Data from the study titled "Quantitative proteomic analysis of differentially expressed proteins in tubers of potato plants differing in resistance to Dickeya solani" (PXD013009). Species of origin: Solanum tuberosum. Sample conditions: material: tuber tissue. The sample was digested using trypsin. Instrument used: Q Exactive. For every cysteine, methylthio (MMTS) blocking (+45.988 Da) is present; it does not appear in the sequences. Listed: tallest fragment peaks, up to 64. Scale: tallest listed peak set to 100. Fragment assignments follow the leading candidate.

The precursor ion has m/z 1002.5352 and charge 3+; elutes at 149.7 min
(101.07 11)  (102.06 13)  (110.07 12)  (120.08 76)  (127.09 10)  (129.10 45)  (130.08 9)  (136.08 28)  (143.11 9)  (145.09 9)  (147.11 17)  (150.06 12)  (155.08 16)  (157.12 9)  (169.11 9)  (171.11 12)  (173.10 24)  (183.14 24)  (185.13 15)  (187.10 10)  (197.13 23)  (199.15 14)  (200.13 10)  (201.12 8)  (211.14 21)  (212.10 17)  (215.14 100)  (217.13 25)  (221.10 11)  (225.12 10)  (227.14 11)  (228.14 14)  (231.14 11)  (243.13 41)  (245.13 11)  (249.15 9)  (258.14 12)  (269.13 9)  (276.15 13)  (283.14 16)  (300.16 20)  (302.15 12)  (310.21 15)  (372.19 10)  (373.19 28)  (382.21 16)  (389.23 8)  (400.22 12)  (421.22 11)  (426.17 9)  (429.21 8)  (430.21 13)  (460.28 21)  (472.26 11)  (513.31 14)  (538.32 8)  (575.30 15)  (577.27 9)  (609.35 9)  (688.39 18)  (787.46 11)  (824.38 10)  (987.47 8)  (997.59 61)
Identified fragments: 102.06: a1; 120.08: imm. F; 136.08: imm. Y; 215.14: a2; 225.12: b2-H2O; 243.13: b2; 300.16: internal-LDA; 302.15: internal-FGP; 372.19: b3-H2O; 373.19: internal-PFQ; 430.21: internal-GPFQ; 460.28: y4; 472.26: internal-PFQV; 538.32: internal-PLVLD; 575.30: y5; 688.39: y6; 787.46: y7; 997.59: y9
Interpretation: EIFGPFQVVTEYKDNQLPLVLDALEK
Est. probability: 90%
Mods: none; Chemical formula: C140H217N31O42; Theoretical neutral mass: 3004.5797 Da; Share of listed intensity explained: 45%; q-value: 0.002